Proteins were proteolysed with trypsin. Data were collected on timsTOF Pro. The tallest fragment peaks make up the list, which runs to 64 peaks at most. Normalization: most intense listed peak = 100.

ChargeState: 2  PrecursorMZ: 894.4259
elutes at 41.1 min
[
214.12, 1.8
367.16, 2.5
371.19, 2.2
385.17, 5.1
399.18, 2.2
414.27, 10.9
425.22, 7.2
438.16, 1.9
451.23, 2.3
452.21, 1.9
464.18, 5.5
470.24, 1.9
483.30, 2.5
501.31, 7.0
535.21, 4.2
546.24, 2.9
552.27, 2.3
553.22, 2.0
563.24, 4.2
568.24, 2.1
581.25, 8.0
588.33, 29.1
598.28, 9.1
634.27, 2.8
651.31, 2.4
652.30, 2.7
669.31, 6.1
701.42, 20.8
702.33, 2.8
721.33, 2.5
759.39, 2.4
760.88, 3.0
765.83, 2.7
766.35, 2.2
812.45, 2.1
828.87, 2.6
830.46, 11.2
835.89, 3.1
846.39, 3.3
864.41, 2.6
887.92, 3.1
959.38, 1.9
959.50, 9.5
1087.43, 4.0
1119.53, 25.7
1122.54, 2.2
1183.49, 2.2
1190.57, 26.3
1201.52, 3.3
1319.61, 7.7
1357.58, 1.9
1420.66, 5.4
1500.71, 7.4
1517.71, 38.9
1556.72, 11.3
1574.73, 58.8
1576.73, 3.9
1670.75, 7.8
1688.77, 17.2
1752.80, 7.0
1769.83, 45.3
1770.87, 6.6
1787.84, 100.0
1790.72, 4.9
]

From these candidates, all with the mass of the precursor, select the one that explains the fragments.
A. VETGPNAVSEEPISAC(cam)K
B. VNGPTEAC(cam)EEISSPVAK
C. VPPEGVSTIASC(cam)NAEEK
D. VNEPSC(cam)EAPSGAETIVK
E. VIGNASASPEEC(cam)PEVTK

Pick B, VNGPTEAC(cam)EEISSPVAK.

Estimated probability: 0.99
Labelled peaks: b2 214.12 | int. SSPV 371.19 | int. GPTE 385.17 | int. PTEA 399.18 | y4 414.27 | b5-H2O 451.23 | b5-NH3 452.21 | y5 501.31 | b6-NH3 581.25 | y6 588.33 | b6 598.28 | b7-H2O 651.31 | b7-NH3 652.30 | b7 669.31 | y7 701.42 | y8-H2O 812.45 | y8 830.46 | y16-H2O(2+) 835.89 | y9 959.50 | b10 1087.43 | y10 1119.53 | b11-NH3 1183.49 | y11 1190.57 | y12 1319.61 | y13 1420.66 | y14 1517.71 | y15-H2O 1556.72 | y15 1574.73 | y16-H2O 1670.75 | y16 1688.77 | precursor 1787.84